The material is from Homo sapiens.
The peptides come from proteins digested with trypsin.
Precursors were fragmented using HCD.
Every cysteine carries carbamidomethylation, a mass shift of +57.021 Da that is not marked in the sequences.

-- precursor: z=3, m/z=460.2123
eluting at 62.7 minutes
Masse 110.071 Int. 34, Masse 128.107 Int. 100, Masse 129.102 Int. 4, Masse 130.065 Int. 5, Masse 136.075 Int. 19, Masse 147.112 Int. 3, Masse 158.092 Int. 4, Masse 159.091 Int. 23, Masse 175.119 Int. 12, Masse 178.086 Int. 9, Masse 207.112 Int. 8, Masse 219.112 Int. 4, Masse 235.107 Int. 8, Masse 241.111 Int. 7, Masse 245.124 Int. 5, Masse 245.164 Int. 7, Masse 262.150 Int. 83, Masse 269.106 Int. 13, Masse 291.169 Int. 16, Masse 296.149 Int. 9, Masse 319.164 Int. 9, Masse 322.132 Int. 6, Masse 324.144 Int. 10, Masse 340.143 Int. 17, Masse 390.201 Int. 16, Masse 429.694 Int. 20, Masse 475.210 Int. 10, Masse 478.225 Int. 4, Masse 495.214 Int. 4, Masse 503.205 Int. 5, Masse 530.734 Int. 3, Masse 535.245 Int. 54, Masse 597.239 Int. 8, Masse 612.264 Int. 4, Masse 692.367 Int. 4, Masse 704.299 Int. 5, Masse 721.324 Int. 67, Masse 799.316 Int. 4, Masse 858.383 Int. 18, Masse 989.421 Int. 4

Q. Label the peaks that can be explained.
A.
m/z 175.119: y1
m/z 262.150: y2
m/z 478.225: y4
m/z 535.245: y5
m/z 721.324: y6
m/z 858.383: y7
m/z 429.694: y7++
m/z 989.421: y8
m/z 495.214: y8++
m/z 530.734: y9++
m/z 612.264: y10++
m/z 319.164: b2
m/z 390.201: b3
m/z 158.092: y1-NH3
m/z 245.124: y2-NH3
m/z 704.299: y6-NH3
m/z 128.107: a1
m/z 291.169: a2
m/z 207.112: internal YA-CO
m/z 235.107: internal YA
m/z 241.111: internal MH-CO
m/z 269.106: internal MH
m/z 296.149: internal HW-CO
m/z 324.144: internal HW
m/z 340.143: internal AMH
m/z 503.205: internal YAMH
m/z 110.071: immonium H
m/z 136.075: immonium Y
m/z 159.091: immonium W

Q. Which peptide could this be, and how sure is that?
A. (ac)-IYAMHWGTDSR, probability 0.99

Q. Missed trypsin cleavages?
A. It has none.

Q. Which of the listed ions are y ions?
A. y1, y2, y4, y5, y6, y7, y8, y9 and y10.

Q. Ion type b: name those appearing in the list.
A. b2 and b3.

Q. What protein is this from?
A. Guanine nucleotide-binding protein G(I)/G(S)/G(T) subunit beta-2 (GNB2, P62879), residues 58 to 68; number of other genes with the same peptide: 1.